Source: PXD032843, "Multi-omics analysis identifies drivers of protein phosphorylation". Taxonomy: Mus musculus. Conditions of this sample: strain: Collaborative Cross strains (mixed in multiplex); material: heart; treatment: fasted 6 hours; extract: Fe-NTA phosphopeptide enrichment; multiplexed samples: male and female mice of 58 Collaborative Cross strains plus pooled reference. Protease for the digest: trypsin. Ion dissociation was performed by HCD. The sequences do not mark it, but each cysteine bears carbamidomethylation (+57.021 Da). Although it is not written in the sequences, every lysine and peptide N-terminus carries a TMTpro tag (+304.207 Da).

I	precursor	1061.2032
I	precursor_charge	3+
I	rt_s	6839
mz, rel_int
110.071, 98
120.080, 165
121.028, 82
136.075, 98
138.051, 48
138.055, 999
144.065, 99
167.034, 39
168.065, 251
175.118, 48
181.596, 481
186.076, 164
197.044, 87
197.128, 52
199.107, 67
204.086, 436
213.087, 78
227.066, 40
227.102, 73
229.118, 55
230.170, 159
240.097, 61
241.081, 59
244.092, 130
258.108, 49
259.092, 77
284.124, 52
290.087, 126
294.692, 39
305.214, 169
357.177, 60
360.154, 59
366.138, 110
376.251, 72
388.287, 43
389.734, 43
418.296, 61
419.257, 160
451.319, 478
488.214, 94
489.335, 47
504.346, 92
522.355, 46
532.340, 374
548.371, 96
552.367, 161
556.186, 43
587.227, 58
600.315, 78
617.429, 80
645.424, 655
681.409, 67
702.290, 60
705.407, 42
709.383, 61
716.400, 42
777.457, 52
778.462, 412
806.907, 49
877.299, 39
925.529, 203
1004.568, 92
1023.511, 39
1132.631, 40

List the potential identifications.
NIIPFDQMT[Phospho]IDDLNEIFPETK
Estimated confidence: high, 99%

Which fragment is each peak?
- 645.424: b3
- 451.319: y1
- 778.462: y4
- 532.340: b2
- 925.529: y5
- 305.214: whole tag
- 120.080: imm. F
- 552.367: y2
- 419.257: b1
- 488.214: int(PFDQ)
- 504.346: a2
- 1004.568: b6
- 617.429: a3
- 681.409: y3
- 357.177: int(LNE)
- 360.154: int(PFD)
- 389.734: y4++
- 1132.631: b7

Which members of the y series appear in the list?
y1, y2, y3, y4 and y5.

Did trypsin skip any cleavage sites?
Missed cleavages: none.

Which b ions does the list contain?
b1, b2, b3, b6 and b7.